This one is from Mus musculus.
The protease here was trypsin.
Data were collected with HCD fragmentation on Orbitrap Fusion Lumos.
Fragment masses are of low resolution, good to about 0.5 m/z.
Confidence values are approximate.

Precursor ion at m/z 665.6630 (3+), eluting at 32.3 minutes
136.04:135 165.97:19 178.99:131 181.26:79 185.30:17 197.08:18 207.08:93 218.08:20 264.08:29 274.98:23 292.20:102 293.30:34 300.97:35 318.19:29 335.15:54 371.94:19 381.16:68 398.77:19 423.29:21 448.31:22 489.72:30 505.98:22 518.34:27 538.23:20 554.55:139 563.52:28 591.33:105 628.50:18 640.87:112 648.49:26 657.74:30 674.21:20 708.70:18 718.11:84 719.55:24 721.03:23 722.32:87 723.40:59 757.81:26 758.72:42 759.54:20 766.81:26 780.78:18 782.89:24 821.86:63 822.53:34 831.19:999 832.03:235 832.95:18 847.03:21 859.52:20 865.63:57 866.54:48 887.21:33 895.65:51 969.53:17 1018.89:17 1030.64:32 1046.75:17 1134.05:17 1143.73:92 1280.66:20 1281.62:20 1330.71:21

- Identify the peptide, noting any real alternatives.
  (+43.01)-YQPEGGRDAISIFHYAK
Match probability: 0.90

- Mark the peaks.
  136.04 [Y immonium] | 178.99 [a1] | 207.08 [b1] | 318.19 [b2-NH3] | 335.15 [b2] | 381.16 [y3] | 489.72 [y8²⁺] | 518.34 [y4] | 554.55 [y15³⁺] | 591.33 [y16-H2O³⁺ or y16-NH3³⁺] | 718.11 [y13²⁺] | 831.19 [y15²⁺ or b7] | 865.63 [y7] | 1330.71 [b12]

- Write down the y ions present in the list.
  y3, y4, y7, y8, y13 and y15.

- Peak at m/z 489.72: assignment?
  Identity of m/z 489.72: y8²⁺ - the last 8 residues (ISIFHYAK), charge 2+.

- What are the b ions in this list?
  b1, b2 and b12.

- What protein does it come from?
  Myelin protein P0 (Mpz, P27573), residues 68 to 84.